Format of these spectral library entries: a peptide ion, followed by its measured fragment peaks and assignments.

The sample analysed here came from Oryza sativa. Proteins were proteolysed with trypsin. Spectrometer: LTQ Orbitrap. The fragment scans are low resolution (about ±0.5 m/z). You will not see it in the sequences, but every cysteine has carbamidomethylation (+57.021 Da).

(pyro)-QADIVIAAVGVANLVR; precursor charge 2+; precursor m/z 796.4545
274.2: 28 (y2),
387.5: 7 (y3),
484.4: 9 (y4-NH3),
501.4: 100 (y4),
502.3: 13 (y4 isotope),
510.2: 18 (b5),
551.2: 7,
572.5: 20 (y5),
595.3: 7 (a6),
623.3: 14 (b6),
671.3: 28 (y6),
694.4: 25 (b7),
695.4: 7 (b7 isotope),
711.3: 13 (y7-NH3),
728.5: 78 (y7),
729.6: 24 (y7 isotope),
730.9: 6,
765.1: 71 (b8),
778.0: 10,
787.2: 12 (parent-H2O²⁺),
827.5: 22 (y8),
828.7: 13 (y8 isotope),
863.7: 13,
864.3: 60 (b9),
865.4: 15 (b9 isotope),
898.7: 26 (y9),
921.1: 34,
921.8: 7,
969.4: 17 (y10),
996.3: 9,
1020.1: 42,
1021.3: 22,
1082.6: 20 (y11),
1091.0: 74,
1091.8: 35,
1092.5: 13,
1318.1: 35,
1318.9: 30,
1417.3: 62,
1418.3: 15
Confidence in the match: very strong

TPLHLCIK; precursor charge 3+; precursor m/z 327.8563
120.1: 1,
152.1: 2,
153.0: 4,
171.2: 3 (a2),
199.0: 1,
207.2: 4,
215.1: 11,
225.2: 3 (b4²⁺),
228.1: 3,
229.2: 3,
233.1: 9,
234.3: 2,
235.1: 4,
251.1: 7,
267.2: 4 (y4²⁺),
289.7: 2,
294.3: 24 (b3-H2O or y7³⁺),
307.2: 4,
309.3: 3,
312.6: 2,
313.2: 2,
318.3: 4,
335.8: 4 (y5²⁺),
386.4: 8,
387.6: 1,
392.3: 25 (y6²⁺),
397.2: 2,
419.3: 11,
420.3: 3,
427.3: 2,
431.7: 8,
439.8: 1,
440.8: 100 (y7²⁺),
441.4: 8,
449.3: 2 (b4),
469.3: 5,
533.4: 5 (y4),
556.4: 4,
578.3: 1,
670.3: 4 (y5)
Confidence in the match: very strong